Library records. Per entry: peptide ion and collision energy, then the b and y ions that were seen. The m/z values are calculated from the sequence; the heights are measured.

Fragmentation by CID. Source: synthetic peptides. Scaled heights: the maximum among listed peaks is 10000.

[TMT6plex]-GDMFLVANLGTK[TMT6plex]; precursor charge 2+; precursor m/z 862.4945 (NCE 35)
287.192[300] "b1"
376.276[1801] "y1"
402.219[5400] "b2"
477.323[1300] "y2"
533.259[2400] "b3"
534.345[5400] "y3"
647.429[2600] "y4"
680.328[5200] "b4"
761.472[4299] "y5"
793.412[8599] "b5"
832.509[10000] "y6"
892.480[7202] "b6"
931.577[5200] "y7"
963.517[3899] "b7"
1044.661[3601] "y8"
1077.560[3401] "b8"
1190.644[2900] "b9"
1191.730[3401] "y9"
1247.666[1000] "b10"
1322.770[4199] "y10"
1348.713[800] "b11"
1437.797[300] "y11"

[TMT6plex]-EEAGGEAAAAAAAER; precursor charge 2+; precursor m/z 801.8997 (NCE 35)
304.162[200] "y2"
330.177[100] "y7++"
359.213[4700] "b1"
375.199[600] "y3"
446.236[900] "y4"
488.255[8799] "b2"
517.273[1300] "y5"
558.276[200] "y13++"
559.292[4199] "b3"
588.310[1700] "y6"
616.314[3101] "b4"
659.347[2200] "y7"
673.335[3601] "b5"
730.384[2600] "y8"
873.415[3899] "b7"
930.464[1500] "y10"
944.452[4700] "b8"
987.485[3401] "y11"
1015.489[4399] "b9"
1044.507[8599] "y12"
1086.526[3701] "b10"
1115.544[10000] "y13"
1157.564[3301] "b11"
1228.601[2400] "b12"
1244.587[6001] "y14"
1299.638[1500] "b13"
1428.680[3999] "b14"

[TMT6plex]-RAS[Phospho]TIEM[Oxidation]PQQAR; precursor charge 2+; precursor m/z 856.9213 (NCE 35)
374.215[600] "y3"
386.271[2600] "b1"
438.206[200] "y7++"
457.308[1100] "b2"
484.244[100] "b6++"
494.748[100] "y8++"
545.271[700] "y9++"
599.326[9800] "y5"
606.288[300] "b8++"
624.307[200] "b3"
628.771[1500] "y10++"
664.289[400] "y11++"
670.318[300] "b9++"
725.354[1000] "b4"
734.347[500] "b10++"
746.361[10000] "y6"
769.865[1100] "b11++"
838.439[9302] "b5"
875.404[3000] "y7"
967.481[7402] "b6"
988.488[2800] "y8"
1089.536[5801] "y9"
1114.516[5498] "b7"
1211.569[300] "b8"
1256.534[1801] "y10"
1327.571[1300] "y11"
1339.628[300] "b9"
1467.686[800] "b10"
1538.724[1400] "b11"

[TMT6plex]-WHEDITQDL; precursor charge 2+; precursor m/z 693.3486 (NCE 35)
375.187[300] "y3"
399.193[1400] "b4++"
416.250[200] "b1"
455.735[1300] "b5++"
476.235[500] "y4"
485.727[200] "y8++"
506.258[1000] "b6++"
553.308[600] "b2"
570.288[1801] "b7++"
589.319[200] "y5"
627.801[10000] "b8++"
682.351[500] "b3"
797.378[1000] "b4"
910.462[3000] "b5"
970.448[100] "y8"
1011.510[1200] "b6"
1139.568[200] "b7"

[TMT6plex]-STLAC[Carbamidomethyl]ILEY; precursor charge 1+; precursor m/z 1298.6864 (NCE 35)
418.250[200] "b2"
531.334[900] "b3"
602.371[1500] "b4"
762.402[3301] "b5"
875.486[4199] "b6"
988.570[5698] "b7"
1117.612[10000] "b8"

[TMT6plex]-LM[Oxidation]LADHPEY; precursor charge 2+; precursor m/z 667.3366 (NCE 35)
311.124[100] "y2"
343.254[200] "b1"
408.177[6401] "y3"
463.752[2000] "b6++"
490.290[200] "b2"
512.278[500] "b7++"
545.235[3101] "y4"
576.800[7500] "b8++"
603.374[300] "b3"
674.411[400] "b4"
731.299[100] "y6"
789.438[3501] "b5"
844.384[400] "y7"
926.497[10000] "b6"
991.419[100] "y8"

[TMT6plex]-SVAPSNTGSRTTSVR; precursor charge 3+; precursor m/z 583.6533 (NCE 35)
175.119[2000] "y1"
231.637[364] "y4++"
274.187[364] "y2"
317.202[1637] "b1"
360.212[364] "y6++"
361.219[728] "y3"
403.728[545] "y7++"
416.271[2546] "b2"
432.238[728] "y8++"
462.267[1455] "y4"
482.762[1273] "y9++"
487.308[10000] "b3"
539.784[1091] "y10++"
563.315[8545] "y5"
593.823[545] "b10++"
631.826[3635] "y12++"
644.346[728] "b11++"
667.345[3635] "y13++"
671.393[2363] "b5"
694.870[1637] "b12++"
716.879[4727] "y14++"
719.416[728] "y6"
738.386[6362] "b13++"
785.435[2000] "b6"
787.920[9272] "b14++"
806.448[182] "y7"
863.469[182] "y8"
886.483[545] "b7"
943.505[364] "b8"
1030.537[364] "b9"

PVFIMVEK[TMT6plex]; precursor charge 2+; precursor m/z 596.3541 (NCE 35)
197.128[1000] "b2"
344.197[4500] "b3"
368.217[500] "y4++"
376.276[8999] "y1"
424.759[1400] "y5++"
457.281[3999] "b4"
498.293[900] "y6++"
505.318[10000] "y2"
547.828[800] "y7++"
588.321[5098] "b5"
604.387[7798] "y3"
687.390[6602] "b6"
735.427[9600] "y4"
816.432[4099] "b7"
848.511[3401] "y5"
995.580[2500] "y6"

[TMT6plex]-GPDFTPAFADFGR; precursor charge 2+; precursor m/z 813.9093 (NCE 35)
287.192[800] "b1"
379.209[6899] "y3"
384.244[200] "b2"
494.236[300] "y4"
499.271[10000] "b3"
565.273[200] "y5"
646.340[1300] "b4"
712.341[300] "y6"
747.387[3301] "b5"
783.378[300] "y7"
880.431[2800] "y8"
915.477[1100] "b7"
981.479[1000] "y9"
1062.546[900] "b8"
1128.547[9502] "y10"
1133.583[700] "b9"
1243.574[100] "y11"
1248.610[7500] "b10"
1340.627[1100] "y12"
1395.678[200] "b11"
1452.700[500] "b12"